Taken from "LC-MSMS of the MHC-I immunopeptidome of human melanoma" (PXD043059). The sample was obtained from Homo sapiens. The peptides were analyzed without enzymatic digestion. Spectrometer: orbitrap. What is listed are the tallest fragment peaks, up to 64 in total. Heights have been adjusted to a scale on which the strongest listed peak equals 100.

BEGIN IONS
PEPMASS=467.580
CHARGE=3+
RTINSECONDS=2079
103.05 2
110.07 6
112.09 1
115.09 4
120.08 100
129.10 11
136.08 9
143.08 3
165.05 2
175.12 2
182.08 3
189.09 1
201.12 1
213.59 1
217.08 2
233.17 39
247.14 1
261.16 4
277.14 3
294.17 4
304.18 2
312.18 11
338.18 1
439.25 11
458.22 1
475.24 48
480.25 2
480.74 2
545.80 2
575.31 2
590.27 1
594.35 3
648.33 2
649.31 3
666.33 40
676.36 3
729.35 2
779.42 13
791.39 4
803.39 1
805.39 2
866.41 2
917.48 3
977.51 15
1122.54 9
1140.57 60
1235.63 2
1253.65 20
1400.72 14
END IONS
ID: FLGSIHRDHRY
Estimated probability: 0.99
Modifications: none
Formula: C63H93N21O16
Theoretical neutral mass: 1399.7109 Da
Share of listed intensity explained: 67%
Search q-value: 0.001
From protein: E3 ubiquitin-protein ligase UBR2 (UBR2, Q8IWV8)
Protein positions: 128-138
Species: Homo sapiens
Annotated peaks: 120.08: immonium F | 1140.57: y9+ | 475.24: y3+ | 233.17: a2+ | 1253.65: y10+ | 1400.72: precursor+ | 136.08: immonium Y | 110.07: immonium H | 261.16: b2+ | 294.17: int. HR | 182.08: y1+ | 866.41: y6-NH3+ | 1235.63: y10-H2O+ | 729.35: y5-NH3+ | 112.09: immonium R-NH3 | 201.12: int. SI | 590.27: y4+ | 338.18: y2+ | 458.22: y3-NH3+